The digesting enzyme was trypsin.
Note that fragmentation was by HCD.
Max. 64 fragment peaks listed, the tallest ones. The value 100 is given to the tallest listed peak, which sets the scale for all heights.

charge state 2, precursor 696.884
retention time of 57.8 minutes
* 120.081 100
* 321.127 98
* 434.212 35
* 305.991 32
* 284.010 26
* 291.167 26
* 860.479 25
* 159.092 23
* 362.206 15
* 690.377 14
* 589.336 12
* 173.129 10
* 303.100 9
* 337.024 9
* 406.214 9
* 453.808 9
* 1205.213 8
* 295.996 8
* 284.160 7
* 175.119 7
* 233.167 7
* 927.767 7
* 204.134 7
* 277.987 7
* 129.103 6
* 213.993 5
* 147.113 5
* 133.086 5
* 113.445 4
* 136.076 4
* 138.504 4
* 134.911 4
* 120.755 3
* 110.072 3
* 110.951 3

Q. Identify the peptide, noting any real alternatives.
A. (+42.01)-MFLVGLTGGIASGK
P(correct): 99%

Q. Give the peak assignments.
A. 120.08 is imm F, 321.13 is b2, 434.21 is b3, 291.17 is y3, 860.48 is y10, 362.21 is y4, 690.38 is y8, 589.34 is y7, 406.21 is a3, 204.13 is y2, 129.10 is y1-H2O, 147.11 is y1

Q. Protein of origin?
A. Dephospho-CoA kinase domain-containing protein (DCAKD, Q8WVC6), residues 1 to 14.

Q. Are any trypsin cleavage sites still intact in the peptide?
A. No, none.